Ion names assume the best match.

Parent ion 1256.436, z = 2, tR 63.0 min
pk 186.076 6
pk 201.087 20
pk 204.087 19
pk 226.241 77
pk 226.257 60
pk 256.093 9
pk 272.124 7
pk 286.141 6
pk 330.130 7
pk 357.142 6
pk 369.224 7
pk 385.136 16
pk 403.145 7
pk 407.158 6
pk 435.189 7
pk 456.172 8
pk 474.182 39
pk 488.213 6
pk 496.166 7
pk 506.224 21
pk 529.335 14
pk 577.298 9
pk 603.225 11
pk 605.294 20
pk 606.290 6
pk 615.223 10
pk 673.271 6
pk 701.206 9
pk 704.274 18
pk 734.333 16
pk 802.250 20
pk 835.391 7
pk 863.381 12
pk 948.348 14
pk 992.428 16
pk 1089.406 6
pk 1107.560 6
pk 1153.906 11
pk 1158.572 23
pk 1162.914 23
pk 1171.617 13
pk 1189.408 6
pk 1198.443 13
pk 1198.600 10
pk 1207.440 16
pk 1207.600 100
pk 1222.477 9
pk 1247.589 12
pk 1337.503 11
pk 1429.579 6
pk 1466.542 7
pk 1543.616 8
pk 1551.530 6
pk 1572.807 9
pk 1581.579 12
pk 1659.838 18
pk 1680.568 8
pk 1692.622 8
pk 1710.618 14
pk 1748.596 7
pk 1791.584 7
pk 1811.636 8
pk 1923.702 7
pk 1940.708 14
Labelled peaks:
701.21 y6
802.25 y7 +T
435.19 b4
506.22 b5 +A
605.29 b6 +V
734.33 b7 +E
863.38 b8 +E
992.43 b9 +E
1222.48 b11 +DD
1337.50 b12 +D
1466.54 b13 +E
1581.58 b14 +D
1710.62 b15 +E
1940.71 b17 +TE
201.09 y2-H2O
330.13 y3-H2O
474.18 y5-H3PO4
603.23 y6-H3PO4
704.27 y7-H3PO4
948.35 y9-H3PO4
1551.53 y14-H3PO4
1680.57 y15-H3PO4
488.21 b5-H2O
1692.62 b15-H2O
577.30 a6
1207.44 parent-H3PO4 2+
272.12 GVD internal
286.14 VDA internal
Best hit: YGVDAVEEEDDDEDETEGS(+79.97)EEA
P(correct): 0.99
Alternative assignments: n/a
PTMs: phosphorylation on S19
Formula: C96H139N22O55P
Backbone bonds with an ion: 13 of 21
Stretches of unproven order: Y1-D4, G18-A22

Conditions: Sample origin: Arabidopsis thaliana. The protein sample was treated with trypsin for digestion. Setup: Q Exactive, HCD.